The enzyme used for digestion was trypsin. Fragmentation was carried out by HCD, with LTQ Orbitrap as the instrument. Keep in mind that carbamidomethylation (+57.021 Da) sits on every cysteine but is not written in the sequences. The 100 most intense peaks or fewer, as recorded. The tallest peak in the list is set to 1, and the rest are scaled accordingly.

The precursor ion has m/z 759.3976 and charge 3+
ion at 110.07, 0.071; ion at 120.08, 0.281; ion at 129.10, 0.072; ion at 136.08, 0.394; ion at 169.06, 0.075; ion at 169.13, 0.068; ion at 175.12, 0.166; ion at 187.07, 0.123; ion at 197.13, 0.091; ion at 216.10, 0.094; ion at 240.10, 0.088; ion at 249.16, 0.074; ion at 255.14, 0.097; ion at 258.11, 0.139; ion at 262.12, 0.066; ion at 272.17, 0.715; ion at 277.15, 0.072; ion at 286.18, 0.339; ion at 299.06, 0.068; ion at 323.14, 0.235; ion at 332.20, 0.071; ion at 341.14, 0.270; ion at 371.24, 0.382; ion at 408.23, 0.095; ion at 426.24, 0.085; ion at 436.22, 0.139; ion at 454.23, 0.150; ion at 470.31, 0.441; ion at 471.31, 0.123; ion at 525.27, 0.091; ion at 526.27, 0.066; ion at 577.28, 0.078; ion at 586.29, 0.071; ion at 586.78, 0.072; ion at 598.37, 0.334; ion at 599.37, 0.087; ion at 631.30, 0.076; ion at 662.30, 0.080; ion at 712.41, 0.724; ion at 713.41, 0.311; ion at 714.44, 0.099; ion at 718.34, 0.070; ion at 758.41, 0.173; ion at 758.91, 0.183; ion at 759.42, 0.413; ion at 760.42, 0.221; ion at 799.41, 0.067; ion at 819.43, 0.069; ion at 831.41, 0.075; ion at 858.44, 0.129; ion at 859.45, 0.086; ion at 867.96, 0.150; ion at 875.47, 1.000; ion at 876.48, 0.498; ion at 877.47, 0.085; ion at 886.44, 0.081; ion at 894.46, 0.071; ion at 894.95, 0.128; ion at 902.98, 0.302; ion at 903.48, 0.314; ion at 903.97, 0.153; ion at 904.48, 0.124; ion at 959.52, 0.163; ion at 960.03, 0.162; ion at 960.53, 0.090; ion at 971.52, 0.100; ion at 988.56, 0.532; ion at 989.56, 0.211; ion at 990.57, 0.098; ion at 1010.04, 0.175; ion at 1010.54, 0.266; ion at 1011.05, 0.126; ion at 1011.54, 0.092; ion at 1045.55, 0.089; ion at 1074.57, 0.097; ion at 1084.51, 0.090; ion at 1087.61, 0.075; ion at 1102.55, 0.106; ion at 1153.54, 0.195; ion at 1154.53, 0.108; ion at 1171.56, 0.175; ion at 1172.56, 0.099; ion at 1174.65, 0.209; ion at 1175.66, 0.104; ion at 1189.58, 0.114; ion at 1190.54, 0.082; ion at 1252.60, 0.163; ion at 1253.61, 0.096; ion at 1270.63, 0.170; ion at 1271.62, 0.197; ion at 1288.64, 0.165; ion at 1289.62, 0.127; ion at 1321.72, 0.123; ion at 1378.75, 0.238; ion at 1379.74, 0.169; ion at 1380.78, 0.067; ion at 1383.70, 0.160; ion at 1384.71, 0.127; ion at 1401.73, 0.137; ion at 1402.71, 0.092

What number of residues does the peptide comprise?
Peptide length = 21 residues.

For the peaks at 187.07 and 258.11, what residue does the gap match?
The step is 71.04; alanine (A) has residue mass 71.04 and matches it.

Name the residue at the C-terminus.
The residue is arginine (R).

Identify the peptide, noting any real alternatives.
EGATLAFAHGFSVLYNQVVPR, 99%

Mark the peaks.
175.12 is y1; 272.17 is y2; 371.24 is y3; 470.31 is y4; 598.37 is y5; 712.41 is y6; 875.47 is y7; 988.56 is y8; 1087.61 is y9; 1174.65 is y10; 1321.72 is y11; 1378.75 is y12; 902.98 is y16^2+; 959.52 is y17^2+; 1010.04 is y18^2+; 1045.55 is y19^2+; 187.07 is b2; 258.11 is b3; 1102.55 is b11; 1189.58 is b12; 1288.64 is b13; 1401.73 is b14; 255.14 is y2-NH3; 858.44 is y7-NH3; 971.52 is y8-NH3; 894.46 is y16-NH3^2+; 169.06 is b2-H2O; 240.10 is b3-H2O; 341.14 is b4-H2O; 454.23 is b5-H2O; 525.27 is b6-H2O; 1084.51 is b11-H2O; 1171.56 is b12-H2O; 586.29 is b12-H2O^2+; 1270.63 is b13-H2O; 1383.70 is b14-H2O; 831.41 is b16-NH3^2+; 894.95 is b17-H2O^2+; 169.13 is VP-CO internal; 197.13 is VP internal; 249.16 is LY-CO internal; 277.15 is LY internal; 286.18 is ATL internal; 332.20 is LAF internal; 110.07 is immonium H; 120.08 is immonium F; 136.08 is immonium Y; 471.31 is y4 isotope; 526.27 is b6-H2O isotope; 599.37 is y5 isotope; 713.41 is y6 isotope; 859.45 is y7-NH3 isotope; 876.48 is y7 isotope; 903.48 is y16^2+ isotope; 960.03 is y17^2+ isotope; 960.53 is y17^2+ 2nd isotope; 989.56 is y8 isotope; 990.57 is y8 2nd isotope; 1010.54 is y18^2+ isotope; 1011.05 is y18^2+ 2nd isotope; 1172.56 is b12-H2O isotope; 1175.66 is y10 isotope; 1379.74 is y12 isotope; 1384.71 is b14-H2O isotope

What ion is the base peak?
The ion y7 accounts for m/z 875.47: the last 7 residues (YNQVVPR), charge 1+.